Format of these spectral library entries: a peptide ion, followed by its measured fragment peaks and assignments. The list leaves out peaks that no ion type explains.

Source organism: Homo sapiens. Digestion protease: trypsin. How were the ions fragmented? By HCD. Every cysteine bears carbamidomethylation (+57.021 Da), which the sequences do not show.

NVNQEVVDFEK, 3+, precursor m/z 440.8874
120.081	258	immonium F
129.103	196	y1-H2O+
130.087	123	y1-NH3+
147.113	181	y1+
186.124	294	a2+
197.093	40	b2-NH3+
214.119	263	b2+
215.103	52	VD internal
235.108	94	DF-CO internal
243.109	195	NQ internal
258.109	48	QE internal
258.145	103	y2-H2O+
263.104	71	DF internal
276.156	113	y2+
277.120	76	FE internal
311.136	25	b3-NH3+
328.161	79	b3+
362.172	42	VDF internal
372.152	133	NQE internal
392.148	37	DFE internal
423.223	342	y3+
439.195	54	b4-NH3+
456.223	180	b4+
471.221	24	VNQE internal
491.216	41	VDFE internal
538.253	694	y4+
568.239	203	b5-NH3+
585.264	455	b5+
619.312	38	y5-H2O+
637.321	999	y5+
667.307	59	b6-NH3+
684.326	71	b6+
736.389	232	y6+
865.428	37	y7+
ID confidence: almost certain

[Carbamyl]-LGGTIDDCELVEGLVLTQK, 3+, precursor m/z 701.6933
129.102	925	a1+
157.097	377	b1+
171.113	136	GL internal
185.165	175	LV-CO internal
201.123	150	ID-CO internal
213.160	146	LV internal
214.118	334	b2+
215.139	183	TI internal
216.098	240	GGT internal
229.119	160	ID internal
230.113	145	TQ internal
257.161	142	y2-H2O+
258.145	201	y2-NH3+
270.180	280	GLV internal
271.140	243	b3+
275.172	283	y2+
290.081	166	CE internal
300.156	109	EGL internal
354.177	260	b4-H2O+
371.227	114	y7-NH3++
372.188	147	b4+
376.219	637	y3+
399.223	195	LVEG internal
467.262	215	b5-H2O+
489.302	713	y4+
520.137	138	DDCE internal
588.370	440	y5+
697.314	119	b7-H2O+
758.474	637	y7+
857.347	108	b8-H2O+
869.513	182	y8-H2O+
887.519	999	y8+
986.398	232	b9-H2O+
986.585	466	y9+
ID confidence: almost certain

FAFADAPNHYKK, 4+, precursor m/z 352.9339
110.073	143	immonium H
120.083	999	immonium F
129.104	264	y1-H2O+
130.088	137	y1-NH3+
136.078	33	immonium Y
147.115	159	y1+
159.079	105	AD-CO internal
184.111	27	PN-CO internal
187.074	45	AD internal
191.120	327	a2+
212.106	69	PN internal
219.116	414	b2+
252.112	102	NH internal
257.200	24	y2-H2O+
273.138	50	HY-CO internal
275.212	54	y2+
290.154	37	AFA internal
292.169	68	YK internal
301.133	90	HY internal
334.144	266	FAD internal
345.194	45	y5++
349.166	91	PNH internal
366.186	239	b3+
385.210	60	y6-NH3++
393.722	254	y6++
405.182	65	AFAD internal
409.229	33	a4+
415.178	72	NHY internal
429.236	68	y7++
437.224	73	b4+
438.277	94	y3+
512.232	59	PNHY internal
524.258	25	a5+
543.276	26	NHYK internal
552.253	114	b5+
575.338	115	y4+
640.329	35	PNHYK internal
672.357	38	y5-NH3+
689.381	132	y5+
786.434	55	y6+
ID confidence: almost certain